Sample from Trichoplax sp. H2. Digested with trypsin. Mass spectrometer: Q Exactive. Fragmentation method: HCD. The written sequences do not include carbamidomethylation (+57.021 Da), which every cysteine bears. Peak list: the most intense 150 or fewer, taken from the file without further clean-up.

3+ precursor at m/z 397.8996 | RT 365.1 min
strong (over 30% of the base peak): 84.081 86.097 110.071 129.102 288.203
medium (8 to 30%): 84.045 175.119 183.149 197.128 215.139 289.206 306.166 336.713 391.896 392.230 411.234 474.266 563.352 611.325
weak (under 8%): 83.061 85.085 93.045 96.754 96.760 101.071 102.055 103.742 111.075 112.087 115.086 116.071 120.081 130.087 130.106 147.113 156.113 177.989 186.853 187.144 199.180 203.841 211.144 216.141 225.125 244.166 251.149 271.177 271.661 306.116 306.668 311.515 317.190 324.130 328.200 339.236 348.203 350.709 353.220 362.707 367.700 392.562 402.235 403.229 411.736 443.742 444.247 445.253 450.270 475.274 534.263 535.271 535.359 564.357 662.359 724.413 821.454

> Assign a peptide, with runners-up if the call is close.
ELKPLHADIR
Confidence: 0.99

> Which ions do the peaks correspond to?
175.119: y1; 288.203: y2; 403.229: y3; 474.266: y4; 611.325: y5; 306.166: y5^2+; 724.413: y6; 362.707: y6^2+; 821.454: y7; 411.234: y7^2+; 317.190: y8^3+; 271.177: y2-NH3; 225.125: b2-H2O; 353.220: b3-H2O; 450.270: b4-H2O; 563.352: b5-H2O; 350.709: b6-H2O^2+; 443.742: b8-H2O^2+; 102.055: a1; 215.139: a2; 391.896: precursor-H2O^3+; 183.149: int. PL-CO; 211.144: int. PL; 251.149: int. LH; 324.130: int. HAD; 339.236: int. LKP; 348.203: int. PLH; 534.263: int. PLHAD; 84.045: imm. E-H2O; 84.081: imm. K-NH3; 86.097: imm. L/I; 110.071: imm. H; 112.087: imm. R-NH3; 85.085: imm. K-NH3 iso1; 111.075: imm. H iso1; 216.141: a2 iso1; 289.206: y2 iso1; 306.668: y5^2+ iso1; 392.230: precursor-H2O^3+ iso1; 392.562: precursor-H2O^3+ iso2; 411.736: y7^2+ iso1; 444.247: b8-H2O^2+ iso1; 475.274: y4 iso1; 535.271: int. PLHAD iso1; 564.357: b5-H2O iso1